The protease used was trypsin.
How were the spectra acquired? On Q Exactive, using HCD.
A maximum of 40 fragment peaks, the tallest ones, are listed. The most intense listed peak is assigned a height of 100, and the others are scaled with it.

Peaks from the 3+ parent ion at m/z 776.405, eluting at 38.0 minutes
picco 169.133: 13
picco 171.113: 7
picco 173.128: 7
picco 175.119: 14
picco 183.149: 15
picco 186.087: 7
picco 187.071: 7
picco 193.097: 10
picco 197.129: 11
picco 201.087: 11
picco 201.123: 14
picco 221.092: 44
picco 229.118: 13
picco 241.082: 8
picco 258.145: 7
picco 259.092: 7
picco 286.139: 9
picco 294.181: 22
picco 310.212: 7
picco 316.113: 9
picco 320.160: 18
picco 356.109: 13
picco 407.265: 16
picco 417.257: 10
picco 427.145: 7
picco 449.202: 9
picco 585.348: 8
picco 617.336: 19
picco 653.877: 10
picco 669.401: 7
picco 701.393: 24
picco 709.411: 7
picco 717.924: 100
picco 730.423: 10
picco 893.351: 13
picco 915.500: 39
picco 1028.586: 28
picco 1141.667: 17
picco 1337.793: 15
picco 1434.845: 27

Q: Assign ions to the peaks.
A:
* 417.257 = y3 +NRK
* 617.336 = y5 +AE
* 730.423 = y6 +I
* 915.500 = y8 +GQ
* 1028.586 = y9 +L
* 1141.667 = y10 +I
* 1337.793 = y12 +PV
* 669.401 = y12²⁺
* 1434.845 = y13 +P
* 717.924 = y13²⁺
* 221.092 = b2 +YG
* 320.160 = b3 +V
* 449.202 = b4 +E
* 893.351 = b8
* 709.411 = y13-NH3²⁺
* 193.097 = a2
* 169.133 = PV-CO internal
* 171.113 = LG internal
* 186.087 = GQ internal
* 187.071 = DA internal
* 197.129 = PV internal
* 201.087 = AE internal
* 201.123 = VE-CO internal
* 229.118 = VE internal
* 241.082 = EE-H2O internal
* 259.092 = EE internal
* 286.139 = GVE internal
* 294.181 = PPV internal
* 310.212 = PVI internal
* 316.113 = EDA internal
* 407.265 = PPVI internal

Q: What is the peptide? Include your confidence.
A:
1. YGVEEDAEPPVILGQIAENRK (prob. 0.99)

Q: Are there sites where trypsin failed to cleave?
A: 1, on the C-terminal side of R20.

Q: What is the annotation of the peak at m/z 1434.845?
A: m/z 1434.845 is assigned as y13, that is, the last 13 residues (PPVILGQIAENRK), charge 1+.

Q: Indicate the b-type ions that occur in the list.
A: b2, b3, b4 and b8.